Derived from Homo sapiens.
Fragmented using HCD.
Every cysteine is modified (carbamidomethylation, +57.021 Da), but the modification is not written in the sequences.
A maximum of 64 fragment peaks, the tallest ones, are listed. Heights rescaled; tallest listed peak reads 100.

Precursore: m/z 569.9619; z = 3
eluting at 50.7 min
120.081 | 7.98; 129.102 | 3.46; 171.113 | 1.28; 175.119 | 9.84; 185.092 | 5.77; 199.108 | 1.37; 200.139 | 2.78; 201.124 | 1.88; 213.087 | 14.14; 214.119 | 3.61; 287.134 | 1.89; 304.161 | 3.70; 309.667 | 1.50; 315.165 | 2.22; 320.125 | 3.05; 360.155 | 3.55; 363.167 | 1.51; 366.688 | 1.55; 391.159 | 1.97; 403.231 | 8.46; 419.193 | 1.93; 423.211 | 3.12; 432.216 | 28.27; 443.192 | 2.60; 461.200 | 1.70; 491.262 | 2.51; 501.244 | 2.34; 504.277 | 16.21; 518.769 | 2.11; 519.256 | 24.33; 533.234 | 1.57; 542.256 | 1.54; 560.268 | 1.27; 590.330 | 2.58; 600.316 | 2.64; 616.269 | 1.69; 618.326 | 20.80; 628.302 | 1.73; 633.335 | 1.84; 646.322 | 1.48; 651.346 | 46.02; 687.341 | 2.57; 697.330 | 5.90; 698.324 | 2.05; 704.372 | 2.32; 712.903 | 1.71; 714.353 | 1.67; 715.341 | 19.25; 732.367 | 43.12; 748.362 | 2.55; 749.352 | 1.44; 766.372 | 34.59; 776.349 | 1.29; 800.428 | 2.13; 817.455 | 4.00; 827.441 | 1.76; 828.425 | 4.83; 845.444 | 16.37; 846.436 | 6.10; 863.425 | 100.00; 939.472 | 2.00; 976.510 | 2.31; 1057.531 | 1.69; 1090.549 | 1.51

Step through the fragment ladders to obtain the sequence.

For the precursor at m/z 569.9619 in charge state 3+, the neutral mass is 1706.864 Da.

Start at 19.018 (water plus a proton) and follow the y series from the C-terminus:
y1 175.119: +156.101 = R
y2 304.161: +129.042 = E
y3 403.231: +99.070 = V
y4 504.277: +101.046 = T
y5 651.346: +147.069 = F
y6 766.372: +115.026 = D
y7 863.425: +97.053 = P
y8 976.510: +113.085 = L/I
y9 1090.549: +114.039 = N
From the end of the y ladder to the whole peptide (MH+): 617.32 = a stretch that the mass alone does not identify

b series, read from the N-terminus, starting from a proton (1.007):
b2 200.139: +199.132 = a mass that would fit A + K
b3 315.165: +115.026 = D
b5 519.256: +204.091 = a mass that would fit F + G
b6 618.326: +99.070 = V
b7 732.367: +114.041 = N
b8 845.444: +113.077 = L/I
b10 1057.531: +212.087 = a mass that would fit D + P

That gives <199.132>D<204.091>VNLPDFTVER; these steps do not settle the rest. Leu and Ile weigh the same, so both are written L.

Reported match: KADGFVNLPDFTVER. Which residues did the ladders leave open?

- KA: calculated 199.132, observed 199.132
- GF: calculated 204.090, observed 204.091
Calculated mass 1706.863 Da; observed 1706.864 Da.

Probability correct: 99%
Assignments: Imm-F (120.08) | y1 (175.12) | PD-CO internal (185.09) | b2 (200.14) | TV internal (201.12) | PD internal (213.09) | VN internal (214.12) | y2-NH3 (287.13) | y2 (304.16) | b6 2+ (309.67) | b3 (315.17) | DGF internal (320.13) | PDF internal (360.16) | b7 2+ (366.69) | ADGF internal (391.16) | y3 (403.23) | DGFV internal (419.19) | y7-H2O 2+ (423.21) | y7 2+ (432.22) | PDFT internal (461.20) | a5 (491.26) | b5-H2O (501.24) | y4 (504.28) | b5 (519.26) | PDFTV internal (560.27) | a6 (590.33) | b6-H2O (600.32) | b6 (618.33) | y5-H2O (633.34) | y5 (651.35) | a7 (704.37) | b7-H2O (714.35) | b7-NH3 (715.34) | b7 (732.37) | y6-H2O (748.36) | y6-NH3 (749.35) | y6 (766.37) | a8 (817.46) | b8-H2O (827.44) | b8-NH3 (828.43) | b8 (845.44) | y7 (863.43) | y8 (976.51) | b10 (1057.53) | y9 (1090.55)